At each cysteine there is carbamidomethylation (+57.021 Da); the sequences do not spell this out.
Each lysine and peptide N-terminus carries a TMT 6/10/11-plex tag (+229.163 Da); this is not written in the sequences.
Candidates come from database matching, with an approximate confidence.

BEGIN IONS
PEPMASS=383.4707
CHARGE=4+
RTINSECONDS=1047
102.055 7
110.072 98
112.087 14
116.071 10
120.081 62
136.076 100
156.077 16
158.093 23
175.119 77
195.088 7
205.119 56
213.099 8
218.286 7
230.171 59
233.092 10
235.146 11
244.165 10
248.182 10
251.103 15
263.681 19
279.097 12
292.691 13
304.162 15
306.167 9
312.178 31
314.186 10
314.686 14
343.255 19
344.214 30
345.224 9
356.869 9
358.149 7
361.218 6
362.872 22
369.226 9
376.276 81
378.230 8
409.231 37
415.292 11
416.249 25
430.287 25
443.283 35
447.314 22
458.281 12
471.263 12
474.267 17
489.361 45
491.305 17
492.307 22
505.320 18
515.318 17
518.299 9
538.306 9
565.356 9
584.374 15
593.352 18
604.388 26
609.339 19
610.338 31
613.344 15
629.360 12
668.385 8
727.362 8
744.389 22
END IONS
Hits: {"NVFYGHHAK": "99%"}
Modifications: only the fixed ones
Calculated monoisotopic mass: 1529.8509 Da
Precursor error: +1.8 ppm
Bond coverage: 7 of 8
Protein's organism: Rattus norvegicus
Observed mass: 1529.854 Da
Specificity: one end was not made by the enzyme
Peak assignments:
immonium H	110.072
immonium F	120.081
immonium Y	136.076
tag ion	230.171
y3++	292.691
b1	344.214
int(YGH)	358.149
y4++	361.218
y1	376.276
a2	415.292
y2-NH3	430.287
b2	443.283
y2	447.314
y6++	471.263
y3	584.374

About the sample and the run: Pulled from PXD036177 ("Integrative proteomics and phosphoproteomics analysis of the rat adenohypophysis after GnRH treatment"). Sampled organism(s): Rattus norvegicus. Experimental condition: material: adenohypophysis; multiplexed conditions: negative control and GnRH (gonadorelin) treated. Digest: trypsin. Acquisition: HCD on Q Exactive HF.